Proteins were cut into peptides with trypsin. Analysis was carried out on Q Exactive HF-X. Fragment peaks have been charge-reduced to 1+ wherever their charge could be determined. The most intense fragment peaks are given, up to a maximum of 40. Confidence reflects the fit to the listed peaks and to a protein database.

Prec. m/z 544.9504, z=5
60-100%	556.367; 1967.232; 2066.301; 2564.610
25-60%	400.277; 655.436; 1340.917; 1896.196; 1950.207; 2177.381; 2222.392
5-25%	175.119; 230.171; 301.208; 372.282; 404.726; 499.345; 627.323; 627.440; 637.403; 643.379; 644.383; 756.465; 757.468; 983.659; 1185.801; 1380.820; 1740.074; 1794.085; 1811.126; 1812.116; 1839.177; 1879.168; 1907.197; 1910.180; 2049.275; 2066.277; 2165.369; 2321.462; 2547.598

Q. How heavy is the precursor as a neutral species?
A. The m/z less the proton mass (1.00728), all multiplied by 5, is 2719.716 Da.

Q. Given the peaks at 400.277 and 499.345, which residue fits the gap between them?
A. They sit 99.068 apart, and that matches valine (V) (residue mass 99.068).

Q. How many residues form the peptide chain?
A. 21 residues long.

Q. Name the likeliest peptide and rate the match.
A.
  (+229.16)-AVVGVVAGGGRIDK(+229.16)PILK(+229.16)AGR (99%)

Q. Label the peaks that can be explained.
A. 1967.232 = y15, 556.367 = b4, 2066.301 = y16, 1896.196 = y14, 1950.207 = y15-NH3, 1340.917 = y8, 400.277 = b2, 655.436 = b5, 2222.392 = y18, 1879.168 = y14-NH3, 230.171 = intact tag, 301.208 = b1, 499.345 = b3, 2049.275 = y16-NH3, 2321.462 = y19, 627.440 = a5, 1380.820 = b13, 2165.369 = y17, 175.119 = y1, 983.659 = y7, 372.282 = a2, 1839.177 = y13

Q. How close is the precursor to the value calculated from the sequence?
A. Error 0.0 ppm vs. calculated m/z 544.9504.

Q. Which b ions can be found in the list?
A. b1, b2, b3, b4, b5 and b13.

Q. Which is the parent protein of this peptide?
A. Large ribosomal subunit protein uL2 (RPL8, P62917), residues 164 to 184.

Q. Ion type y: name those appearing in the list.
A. y1, y7, y8, y13, y14, y15, y16, y17, y18 and y19.